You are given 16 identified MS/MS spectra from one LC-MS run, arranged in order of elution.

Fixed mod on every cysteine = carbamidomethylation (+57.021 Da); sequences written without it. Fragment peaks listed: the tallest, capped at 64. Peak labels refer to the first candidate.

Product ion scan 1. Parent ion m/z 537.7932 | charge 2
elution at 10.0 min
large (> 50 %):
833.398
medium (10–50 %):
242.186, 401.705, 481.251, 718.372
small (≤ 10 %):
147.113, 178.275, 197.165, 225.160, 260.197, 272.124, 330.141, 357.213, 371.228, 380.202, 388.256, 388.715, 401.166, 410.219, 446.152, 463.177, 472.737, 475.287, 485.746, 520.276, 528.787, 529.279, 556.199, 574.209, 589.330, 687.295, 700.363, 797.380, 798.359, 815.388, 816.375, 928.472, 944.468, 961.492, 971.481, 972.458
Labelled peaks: y1 +K at 147.113, y2 +L at 260.197, y3 +Q at 388.256, y4 +S at 475.287, y5 +N at 589.330, y6 +E at 718.372, y7 +D at 833.398, y8 +K at 961.492, y8(2+) at 481.251, b2 +LK at 242.186, b3 +D at 357.213, b7 at 815.388, b8 +L at 928.472, y3-17 at 371.228, y6-18 at 700.363, y7-17 at 816.375, y8-17 at 944.468, y8-17(2+) at 472.737, b2-17 at 225.160, b7-18 at 797.380, b7-17 at 798.359, precursor-18(2+) at 528.787, precursor-17(2+) at 529.279, NSQ internal at 330.141, DENS internal at 446.152
Top candidate: LKDENSQLK [confident, 99%]

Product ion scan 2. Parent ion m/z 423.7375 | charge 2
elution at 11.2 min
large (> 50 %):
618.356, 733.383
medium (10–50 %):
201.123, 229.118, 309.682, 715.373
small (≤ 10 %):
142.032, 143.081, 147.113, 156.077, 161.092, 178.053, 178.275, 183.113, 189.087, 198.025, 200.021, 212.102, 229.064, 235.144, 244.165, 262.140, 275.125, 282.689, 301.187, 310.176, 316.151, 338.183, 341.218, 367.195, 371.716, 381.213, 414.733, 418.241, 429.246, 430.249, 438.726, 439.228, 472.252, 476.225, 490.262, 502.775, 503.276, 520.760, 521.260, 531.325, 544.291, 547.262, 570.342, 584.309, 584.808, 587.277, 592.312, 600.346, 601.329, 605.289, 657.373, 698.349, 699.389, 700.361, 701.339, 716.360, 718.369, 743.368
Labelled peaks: y1 +K at 147.113, y2 +D at 262.140, y3 +R at 418.241, y4 +L at 531.325, y5 +S at 618.356, y5(2+) at 309.682, y6 +D at 733.383, y6(2+) at 367.195, b2 +ID at 229.118, b3 +S at 316.151, b6 +LRD at 700.361, y5-18 at 600.346, y5-17 at 601.329, y6-18 at 715.373, y6-17 at 716.360, a2 at 201.123, precursor-18(2+) at 414.733, DSLR internal at 472.252
Top candidate: IDSLRDK [confident, 99%]

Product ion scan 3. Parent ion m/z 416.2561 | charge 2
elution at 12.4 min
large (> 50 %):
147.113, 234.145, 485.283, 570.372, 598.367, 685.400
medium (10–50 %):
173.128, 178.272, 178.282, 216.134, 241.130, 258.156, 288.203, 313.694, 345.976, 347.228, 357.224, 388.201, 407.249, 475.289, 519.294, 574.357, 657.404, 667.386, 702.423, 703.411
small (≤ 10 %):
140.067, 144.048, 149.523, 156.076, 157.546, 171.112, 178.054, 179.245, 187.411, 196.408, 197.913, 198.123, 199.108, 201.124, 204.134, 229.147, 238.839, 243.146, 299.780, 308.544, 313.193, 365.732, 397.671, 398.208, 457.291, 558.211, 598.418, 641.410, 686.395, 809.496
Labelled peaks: y1 +K at 147.113, y2 +S at 234.145, y3 +L at 347.228, y4 +Q at 475.289, y5 +V at 574.357, y6(2+) +R at 365.732, b2 +TR at 258.156, b3 +V at 357.224, b4 +Q at 485.283, b4(2+) at 243.146, b5 +L at 598.367, b6 +S at 685.400, y2-18 at 216.134, b2-17 at 241.130, b6-18 at 667.386, a4 at 457.291, a5 at 570.372, a6 at 657.404, precursor-18(2+) at 407.249, LS-28 internal at 173.128, LS internal at 201.124
Top candidate: TRVQLSK [confident, 99%]

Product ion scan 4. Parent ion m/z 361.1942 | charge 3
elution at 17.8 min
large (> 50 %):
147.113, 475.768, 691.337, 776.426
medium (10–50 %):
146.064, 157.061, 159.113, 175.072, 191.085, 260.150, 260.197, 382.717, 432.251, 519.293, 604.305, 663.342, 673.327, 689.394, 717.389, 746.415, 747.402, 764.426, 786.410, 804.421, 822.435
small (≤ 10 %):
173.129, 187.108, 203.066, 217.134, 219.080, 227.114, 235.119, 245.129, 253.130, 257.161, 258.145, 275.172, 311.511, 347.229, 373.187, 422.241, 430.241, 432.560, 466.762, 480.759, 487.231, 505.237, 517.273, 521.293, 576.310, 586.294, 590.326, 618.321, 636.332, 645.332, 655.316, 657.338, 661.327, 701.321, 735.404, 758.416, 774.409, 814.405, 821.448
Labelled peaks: y1 +K at 147.113, y2 +L at 260.197, y3 +S at 347.229, y5 +SS at 521.293, y7 +SR at 764.426, y7(2+) at 382.717, y8(2+) +V at 432.251, y9(2+) +S at 475.768, b2 +MS at 219.080, y7-18 at 746.415, y7-17 at 747.402, y9-18(2+) at 466.762, a2 at 191.085, SVSR internal at 430.241
Top candidate: MSVSRSSSLK [confident, 99%]

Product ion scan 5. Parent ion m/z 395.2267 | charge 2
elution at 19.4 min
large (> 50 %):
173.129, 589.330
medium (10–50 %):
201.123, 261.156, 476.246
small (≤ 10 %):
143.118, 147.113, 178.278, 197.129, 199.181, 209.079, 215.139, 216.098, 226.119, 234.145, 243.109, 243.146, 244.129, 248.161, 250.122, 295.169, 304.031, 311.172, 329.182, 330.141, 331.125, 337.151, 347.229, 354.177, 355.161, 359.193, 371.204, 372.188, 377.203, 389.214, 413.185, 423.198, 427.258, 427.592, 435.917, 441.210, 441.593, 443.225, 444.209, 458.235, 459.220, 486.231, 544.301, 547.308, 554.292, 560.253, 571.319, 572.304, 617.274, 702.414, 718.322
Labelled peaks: y1 +K at 147.113, y2 +N at 261.156, y3 +Q at 389.214, y4 +S at 476.246, y5 +L at 589.330, y5(2+) at 295.169, y6 +L at 702.414, b2 +SL at 201.123, y2-18 at 243.146, y2-17 at 244.129, y3-18 at 371.204, y3-17 at 372.188, y4-18 at 458.235, y4-17 at 459.220, y5-18 at 571.319, y5-17 at 572.304, a2 at 173.129, SQ internal at 216.098, QN internal at 243.109, LSQ-18 internal at 311.172, LSQ internal at 329.182, SQN internal at 330.141, LSQN internal at 443.225
Top candidate: SLLSQNK [confident, 99%]

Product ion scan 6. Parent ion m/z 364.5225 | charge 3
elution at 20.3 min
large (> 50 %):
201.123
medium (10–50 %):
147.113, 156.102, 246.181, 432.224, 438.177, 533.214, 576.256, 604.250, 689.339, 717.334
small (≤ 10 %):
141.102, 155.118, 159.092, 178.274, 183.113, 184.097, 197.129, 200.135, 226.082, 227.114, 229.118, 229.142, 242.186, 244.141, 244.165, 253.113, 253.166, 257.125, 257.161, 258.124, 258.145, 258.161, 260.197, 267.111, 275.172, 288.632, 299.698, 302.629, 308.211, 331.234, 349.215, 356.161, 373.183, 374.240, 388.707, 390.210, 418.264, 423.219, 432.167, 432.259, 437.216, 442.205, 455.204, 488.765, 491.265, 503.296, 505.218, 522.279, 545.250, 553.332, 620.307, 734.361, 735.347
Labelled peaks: y1 +K at 147.113, y2 +L at 260.197, y3 +A at 331.234, y4 +C at 491.265, y5 +E at 620.307, y6(2+) +R at 388.707, y7(2+) +S at 432.224, y8(2+) +I at 488.765, b2 +DI at 229.118, y2-18 at 242.186, y7-18(2+) at 423.219, a2 at 201.123, SRE internal at 373.183, SREC internal at 533.214
Top candidate: DISRECALK [confident, 99%]

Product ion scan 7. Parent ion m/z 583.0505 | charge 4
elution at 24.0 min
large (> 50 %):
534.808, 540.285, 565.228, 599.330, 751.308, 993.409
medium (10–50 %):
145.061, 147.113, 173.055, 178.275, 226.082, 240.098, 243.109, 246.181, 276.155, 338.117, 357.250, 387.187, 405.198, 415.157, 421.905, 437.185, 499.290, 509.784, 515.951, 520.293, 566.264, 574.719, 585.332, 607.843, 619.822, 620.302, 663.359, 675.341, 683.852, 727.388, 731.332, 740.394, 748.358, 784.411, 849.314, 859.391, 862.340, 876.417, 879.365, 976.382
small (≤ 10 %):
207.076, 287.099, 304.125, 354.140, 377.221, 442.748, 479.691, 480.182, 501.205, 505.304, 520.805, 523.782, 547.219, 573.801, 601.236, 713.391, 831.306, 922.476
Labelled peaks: y1 +K at 147.113, y6 at 620.302, y7 +Q at 748.358, y8 +Q at 876.417, b7(2+) at 442.748, b8(2+) +L at 499.290, b9(2+) +A at 534.808, b10(2+) +E at 599.330, b11(2+) +Q at 663.359, b12(2+) +Q at 727.388, y7-17 at 731.332, y8-17 at 859.391
Top candidate: RMRLQQALAEQQQQNNTSGK [probable, 90%]

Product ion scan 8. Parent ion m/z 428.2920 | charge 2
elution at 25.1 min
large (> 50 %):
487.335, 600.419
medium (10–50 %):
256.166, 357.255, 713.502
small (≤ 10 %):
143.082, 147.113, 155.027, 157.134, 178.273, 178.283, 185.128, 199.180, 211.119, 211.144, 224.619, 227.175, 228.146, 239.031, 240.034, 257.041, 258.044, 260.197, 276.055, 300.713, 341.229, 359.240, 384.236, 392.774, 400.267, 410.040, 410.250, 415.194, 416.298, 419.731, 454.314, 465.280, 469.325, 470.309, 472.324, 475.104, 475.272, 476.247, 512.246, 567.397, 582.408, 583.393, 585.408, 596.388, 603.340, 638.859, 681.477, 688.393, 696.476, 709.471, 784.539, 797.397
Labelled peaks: y1 +K at 147.113, y2 +I at 260.197, y3 +R at 416.298, y4 +A at 487.335, y5 +L at 600.419, y5(2+) at 300.713, y6 +I at 713.502, y6(2+) at 357.255, y7 +A at 784.539, y7(2+) at 392.774, b2 +AA at 143.082, b3 +I at 256.166, b6 +LAR at 596.388, b7 +I at 709.471, y4-18 at 469.325, y4-17 at 470.309, y5-17 at 583.393, y6-17 at 696.476, a7 at 681.477, AI-28 internal at 157.134, AI internal at 185.128, IL-28 internal at 199.180, IL internal at 227.175, AR internal at 228.146, LAR internal at 341.229, ILAR internal at 454.314
Top candidate: AAILARIK [confident, 99%]

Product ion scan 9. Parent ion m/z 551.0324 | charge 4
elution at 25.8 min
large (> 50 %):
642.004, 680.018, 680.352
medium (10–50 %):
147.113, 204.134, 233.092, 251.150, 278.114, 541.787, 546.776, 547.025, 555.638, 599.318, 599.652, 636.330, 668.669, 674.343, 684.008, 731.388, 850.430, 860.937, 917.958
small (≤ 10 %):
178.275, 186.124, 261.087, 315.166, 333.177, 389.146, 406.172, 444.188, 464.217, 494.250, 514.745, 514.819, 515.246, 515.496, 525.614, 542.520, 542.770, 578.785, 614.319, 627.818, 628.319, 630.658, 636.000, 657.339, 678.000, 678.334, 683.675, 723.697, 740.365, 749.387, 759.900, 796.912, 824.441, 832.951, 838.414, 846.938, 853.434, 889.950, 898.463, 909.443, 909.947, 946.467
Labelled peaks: y1 +K at 147.113, y2 +G at 204.134, y3 +E at 333.177, y4 +M at 464.217, y14(2+) at 832.951, y14(3+) at 555.638, y15(3+) +M at 599.318, y16(3+) +Q at 642.004, y17(3+) +N at 680.018, b2 +YN at 278.114, b3 +Q at 406.172, y2-18 at 186.124, y3-18 at 315.166, y14-17(2+) at 824.441, b2-17 at 261.087, b3-17 at 389.146, b12-17(2+) at 740.365, b14-17(2+) at 860.937, precursor-17(4+) at 546.776, precursor-17(4+) 13C at 547.025, y15(3+) 13C at 599.652, y17(3+) 13C at 680.352
Top candidate: YNQMPVRHSRNLQLMEGK [probable, 90%]

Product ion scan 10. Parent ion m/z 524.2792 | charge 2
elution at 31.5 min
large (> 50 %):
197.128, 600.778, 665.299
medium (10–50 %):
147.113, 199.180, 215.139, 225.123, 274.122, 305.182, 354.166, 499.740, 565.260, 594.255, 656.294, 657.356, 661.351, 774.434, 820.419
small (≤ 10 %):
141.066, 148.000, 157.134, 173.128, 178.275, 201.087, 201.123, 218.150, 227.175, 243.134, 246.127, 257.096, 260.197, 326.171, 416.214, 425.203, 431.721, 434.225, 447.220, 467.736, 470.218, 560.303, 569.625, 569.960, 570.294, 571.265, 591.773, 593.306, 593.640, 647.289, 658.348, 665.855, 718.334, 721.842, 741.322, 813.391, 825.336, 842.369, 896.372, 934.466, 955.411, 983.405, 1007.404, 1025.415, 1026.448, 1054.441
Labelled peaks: y1 +K at 147.113, y4 +NEG at 447.220, y5 +L at 560.303, y6 +T at 661.351, y7 +I at 774.434, y8 +C at 934.466, y8(2+) at 467.736, b2 +LC at 274.122, a2 at 246.127
Top candidate: LCITLNEGK [probable, 90%]
Further peaks fit a co-eluting peptide: ELEAMRTFCESAK (3+), giving y2 at 218.150, b2 at 243.134, y3 at 305.182, y4 at 434.225, y5 at 594.255, y6 at 741.322, y7 at 842.369

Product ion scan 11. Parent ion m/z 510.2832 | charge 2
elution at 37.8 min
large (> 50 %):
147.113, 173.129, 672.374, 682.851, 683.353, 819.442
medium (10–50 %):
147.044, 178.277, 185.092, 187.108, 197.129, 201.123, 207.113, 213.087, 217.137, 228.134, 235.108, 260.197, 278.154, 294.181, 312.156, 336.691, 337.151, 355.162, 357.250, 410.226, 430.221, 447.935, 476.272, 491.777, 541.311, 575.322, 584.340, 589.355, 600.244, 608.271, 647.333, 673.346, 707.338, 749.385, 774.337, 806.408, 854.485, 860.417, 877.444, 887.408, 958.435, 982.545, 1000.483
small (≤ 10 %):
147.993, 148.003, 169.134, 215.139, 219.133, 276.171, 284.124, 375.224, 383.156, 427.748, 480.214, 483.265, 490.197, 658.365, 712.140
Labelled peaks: y1 +K at 147.113, y2 +I at 260.197, y3 +P at 357.250, y5 +SM at 575.322, y6 +P at 672.374, y6(2+) at 336.691, y7 +F at 819.442, y7(2+) at 410.226, b2 +TV at 201.123, a2 at 173.129
Top candidate: TVFPSMPIK [confident, 99%]

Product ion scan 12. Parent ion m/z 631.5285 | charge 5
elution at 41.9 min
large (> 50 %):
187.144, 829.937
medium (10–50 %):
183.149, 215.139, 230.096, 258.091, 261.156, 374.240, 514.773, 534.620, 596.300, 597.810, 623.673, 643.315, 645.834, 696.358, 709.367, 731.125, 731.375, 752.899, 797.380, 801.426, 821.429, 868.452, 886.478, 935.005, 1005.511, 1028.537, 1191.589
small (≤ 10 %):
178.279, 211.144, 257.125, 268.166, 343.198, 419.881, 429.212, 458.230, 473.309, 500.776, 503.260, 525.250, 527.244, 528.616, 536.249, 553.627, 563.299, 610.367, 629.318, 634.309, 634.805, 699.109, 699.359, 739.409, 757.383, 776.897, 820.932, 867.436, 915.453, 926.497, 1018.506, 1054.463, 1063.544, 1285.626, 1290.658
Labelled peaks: y2 +NK at 261.156, y3 +L at 374.240, y4 +V at 473.309, y5 +H at 610.367, y6 +E at 739.409, y7 +E at 868.452, y8 +H at 1005.511, y8(2+) at 503.260, y9 +W at 1191.589, y9(2+) at 596.300, y10 +V at 1290.658, y10(2+) at 645.834, y11(2+) +T at 696.358, y12(2+) +L at 752.899, y13(2+) +P at 801.426, y13(3+) at 534.620, y14(2+) +G at 829.937, y14(3+) at 553.627, y15(2+) +L at 886.478, y16(2+) +P at 935.005, y16(3+) at 623.673, y18(2+) +PC at 1063.544, y18(3+) at 709.367, b2 +TI at 215.139, b3 +Q at 343.198, b8 at 915.453, b8(2+) at 458.230, b9 +L at 1028.537, b9(2+) at 514.773, b10(2+) +P at 563.299, b11 +C at 1285.626, b11(2+) at 643.315, b14(2+) +PLG at 776.897, y14-18(2+) at 820.932, y14-17(2+) at 821.429, y16-17(2+) at 926.497, b11-18(2+) at 634.309, b11-17(2+) at 634.805, a2 at 187.144, LP-28 internal at 183.149, LP internal at 211.144, PC-28 internal at 230.096, QQ internal at 257.125, PC internal at 258.091, PLG internal at 268.166, PCPLG internal at 525.250
Top candidate: TIQQDSNKLPCPLGPLTVWHEEHVLNK [confident, 99%]

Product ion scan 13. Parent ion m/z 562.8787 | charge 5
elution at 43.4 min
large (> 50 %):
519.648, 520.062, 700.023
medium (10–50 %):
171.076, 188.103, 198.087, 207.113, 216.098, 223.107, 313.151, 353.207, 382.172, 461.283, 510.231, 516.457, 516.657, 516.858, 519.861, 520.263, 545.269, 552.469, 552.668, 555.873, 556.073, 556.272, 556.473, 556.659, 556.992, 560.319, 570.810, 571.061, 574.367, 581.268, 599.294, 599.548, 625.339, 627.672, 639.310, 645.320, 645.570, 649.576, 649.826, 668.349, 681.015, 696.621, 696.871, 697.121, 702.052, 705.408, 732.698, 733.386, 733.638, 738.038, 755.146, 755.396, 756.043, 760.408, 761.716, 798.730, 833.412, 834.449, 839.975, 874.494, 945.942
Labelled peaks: y4 at 461.283, y5 +L at 574.367, y6 +M at 705.408, y6(2+) at 353.207, y7 +E at 834.449, y14(2+) at 839.975, y14(3+) at 560.319, y16(3+) +SD at 627.672, y17(3+) +C at 681.015, y18(3+) +G at 700.023, y19(3+) +N at 738.038, y20(3+) +A at 761.716, y22(3+) +SQ at 833.412, y23(5+) +P at 519.861, b2 +QS at 216.098, b3 +P at 313.151, b2-18 at 198.087, b4-18 at 382.172, b5-18 at 510.231, b6-18 at 581.268, a2 at 188.103, y23(5+) 13C at 520.062, y23(5+) 13C2 at 520.263
Top candidate: QSPSQANGCSDHRPIDILEMLSRAK [confident, 99%]

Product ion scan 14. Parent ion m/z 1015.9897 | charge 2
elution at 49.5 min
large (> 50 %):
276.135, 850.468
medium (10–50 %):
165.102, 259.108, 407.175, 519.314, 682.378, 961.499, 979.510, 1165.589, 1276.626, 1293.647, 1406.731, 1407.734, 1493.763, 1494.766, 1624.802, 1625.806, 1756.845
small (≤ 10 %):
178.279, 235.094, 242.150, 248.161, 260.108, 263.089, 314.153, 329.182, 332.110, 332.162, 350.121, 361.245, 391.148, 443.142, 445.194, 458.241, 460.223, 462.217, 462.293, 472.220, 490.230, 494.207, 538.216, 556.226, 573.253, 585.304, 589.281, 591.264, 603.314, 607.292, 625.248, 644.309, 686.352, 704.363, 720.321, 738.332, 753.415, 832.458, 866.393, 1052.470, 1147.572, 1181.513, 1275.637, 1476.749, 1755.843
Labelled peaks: y2 +TK at 248.161, y3 +L at 361.245, y4 +T at 462.293, y5 +G at 519.314, y6 +Y at 682.378, y7 +A at 753.415, y8 +P at 850.468, y9 +E at 979.510, y10 +W at 1165.589, y11 +Q at 1293.647, y12 +L at 1406.731, y13 +S at 1493.763, y14 +M at 1624.802, y15 +M at 1755.843, b2 +FQ at 276.135, b3 +M at 407.175, b4 +M at 538.216, b5 +S at 625.248, b6 +L at 738.332, b7 +Q at 866.393, b8 +W at 1052.470, b9 +E at 1181.513, y8-18 at 832.458, y9-18 at 961.499, y10-18 at 1147.572, y11-18 at 1275.637, y11-17 at 1276.626, y13-17 at 1476.749, b2-17 at 259.108, b6-18 at 720.321, MM-28 internal at 235.094, LQ internal at 242.150, QM internal at 260.108, MM internal at 263.089, MSL-18 internal at 314.153, SLQ internal at 329.182, MMS-18 internal at 332.110, MSL internal at 332.162, MMS internal at 350.121, QMM internal at 391.148, MSLQ internal at 460.223, PAYGT internal at 490.230, PAYGTL internal at 603.314, y12 13C at 1407.734, y13 13C at 1494.766, y14 13C at 1625.806, y15 13C at 1756.845
Top candidate: FQMMSLQWEPAYGTLTK [confident, 99%]

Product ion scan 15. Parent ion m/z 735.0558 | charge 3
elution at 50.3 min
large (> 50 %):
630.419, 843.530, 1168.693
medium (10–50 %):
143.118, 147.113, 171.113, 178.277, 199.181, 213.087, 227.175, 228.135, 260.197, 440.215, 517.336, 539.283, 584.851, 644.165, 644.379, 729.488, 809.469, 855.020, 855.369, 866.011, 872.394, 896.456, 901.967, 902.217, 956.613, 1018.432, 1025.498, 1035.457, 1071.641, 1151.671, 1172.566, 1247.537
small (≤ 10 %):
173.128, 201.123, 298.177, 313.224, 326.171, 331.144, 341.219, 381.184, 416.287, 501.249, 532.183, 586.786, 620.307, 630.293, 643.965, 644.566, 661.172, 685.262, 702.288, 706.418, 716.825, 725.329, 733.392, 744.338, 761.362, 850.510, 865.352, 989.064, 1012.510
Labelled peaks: y1 +K at 147.113, y2 +L at 260.197, y4 +GV at 416.287, y5 +T at 517.336, y6 +I at 630.419, y7 +V at 729.488, y8 +N at 843.530, y9 +I at 956.613, y10 +D at 1071.641, y11 +P at 1168.693, y11(2+) at 584.851, b2 +AV at 171.113, b3 +G at 228.135, b4 +L at 341.219, b5 +C at 501.249, b6 +E at 630.293, b7 +N at 744.338, b8 +Q at 872.394, b9 +Y at 1035.457, b11 +PD at 1247.537, y11-17 at 1151.671, b8-17 at 855.369, b9-17 at 1018.432, a2 at 143.118, a4 at 313.224, PD internal at 213.087, PDI internal at 326.171, GLC internal at 331.144, PDIN internal at 440.215, CENQ internal at 532.183, PDINV internal at 539.283
Top candidate: AVGLCENQYPDINVITGVLK [confident, 99%]

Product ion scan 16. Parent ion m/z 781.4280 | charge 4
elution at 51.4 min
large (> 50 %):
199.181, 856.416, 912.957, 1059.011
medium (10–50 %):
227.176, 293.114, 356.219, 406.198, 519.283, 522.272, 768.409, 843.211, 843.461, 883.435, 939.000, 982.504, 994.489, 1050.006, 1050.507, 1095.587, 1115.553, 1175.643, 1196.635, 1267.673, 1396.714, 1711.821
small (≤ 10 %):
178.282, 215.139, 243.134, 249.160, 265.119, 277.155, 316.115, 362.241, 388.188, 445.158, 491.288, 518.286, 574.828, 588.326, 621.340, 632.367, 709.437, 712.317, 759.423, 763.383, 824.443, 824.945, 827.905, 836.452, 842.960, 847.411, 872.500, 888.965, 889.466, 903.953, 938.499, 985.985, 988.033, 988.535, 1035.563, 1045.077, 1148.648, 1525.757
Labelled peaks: y7 at 836.452, y10 +PNK at 1175.643, y10(2+) at 588.326, y14(2+) at 824.443, y15(2+) +E at 888.965, y16(2+) +V at 938.499, y17(2+) +V at 988.033, b2 +LT at 215.139, b6 at 709.437, b7 +Y at 872.500, b8 +Y at 1035.563, b8(2+) at 518.286, b9 +I at 1148.648, b9(2+) at 574.828, y14(2+) 13C at 824.945, y15(2+) 13C at 889.466, y16(2+) 13C at 939.000, y17(2+) 13C at 988.535
Top candidate: LTRLPQYYIVVEMLEVPNKPTQLSYK [probable, 90%]

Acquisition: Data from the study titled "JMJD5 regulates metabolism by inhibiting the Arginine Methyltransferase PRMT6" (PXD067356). Species in the dataset: Homo sapiens and Mus musculus. The study asks how the dioxygenase JMJD5 acts on its targets and identifies arginine hydroxylation of ISY1, which then inhibits PRMT6. These runs analyse ISY1 in the presence of wild-type or catalytically dead JMJD5, in triplicate, presumably to detect the JMJD5-dependent hydroxylation. Recorded for this sample: genotype: JMJD5 catalytically dead mutant. Enzyme: trypsin. The mass spectrometer used was Orbitrap Fusion Lumos, with HCD as the fragmentation method.